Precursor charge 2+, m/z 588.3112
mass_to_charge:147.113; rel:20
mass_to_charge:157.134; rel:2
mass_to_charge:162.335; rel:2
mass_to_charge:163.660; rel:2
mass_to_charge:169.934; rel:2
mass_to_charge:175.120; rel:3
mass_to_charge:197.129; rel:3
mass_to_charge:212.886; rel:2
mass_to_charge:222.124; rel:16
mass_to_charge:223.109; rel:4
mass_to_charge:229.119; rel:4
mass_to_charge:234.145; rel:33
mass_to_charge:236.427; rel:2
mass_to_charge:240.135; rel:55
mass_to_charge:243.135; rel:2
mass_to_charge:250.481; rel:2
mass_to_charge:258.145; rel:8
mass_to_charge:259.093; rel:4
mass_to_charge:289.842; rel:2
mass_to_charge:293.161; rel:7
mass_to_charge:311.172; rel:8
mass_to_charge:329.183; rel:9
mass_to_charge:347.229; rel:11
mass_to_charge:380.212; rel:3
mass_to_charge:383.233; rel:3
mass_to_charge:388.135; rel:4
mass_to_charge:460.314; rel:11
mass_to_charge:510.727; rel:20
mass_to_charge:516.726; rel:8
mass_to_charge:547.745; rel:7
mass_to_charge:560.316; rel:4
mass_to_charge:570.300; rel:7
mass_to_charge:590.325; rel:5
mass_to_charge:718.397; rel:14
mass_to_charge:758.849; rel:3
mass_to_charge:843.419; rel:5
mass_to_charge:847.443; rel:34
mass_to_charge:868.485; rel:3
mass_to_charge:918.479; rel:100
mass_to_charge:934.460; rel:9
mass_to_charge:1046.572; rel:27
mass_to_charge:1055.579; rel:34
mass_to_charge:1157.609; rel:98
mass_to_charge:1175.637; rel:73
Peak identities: 147.113: y1 +K; 234.145: y2 +S; 347.229: y3 +L; 460.314: y4 +L; 718.397: y6 +EE; 847.443: y7 +E; 918.479: y8 +A; 1046.572: y9 +K; 258.145: b2 +EK; 329.183: b3 +A; 240.135: b2-18; 311.172: b3-18; 243.135: int. EL; 259.093: int. EE; 388.135: int. EEE
Assignment: EKAEEELLSK
Posterior probability: 99%
Alternative assignments: n/a
PTMs: none
Formula: C50H86N12O20
Error: -0.2 ppm
Explained intensity: 50%
Bonds covered: 8 of 9
Protein's organism: Mus musculus
Measured neutral mass: 1174.608 Da
Order not fixed by the main ion series: none

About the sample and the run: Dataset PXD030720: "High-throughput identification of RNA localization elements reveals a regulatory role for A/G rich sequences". Species of origin: Mus musculus. Sample conditions: material: RNA pull-down eluate from differentiated neuronal cell lysate; extract: desthiobiotinylated RNA affinity purification. Enzyme: trypsin. The peptides were measured on Q Exactive HF. Peaks come from MaxQuant's processed lists, in which most multiply charged fragments are given as 1+.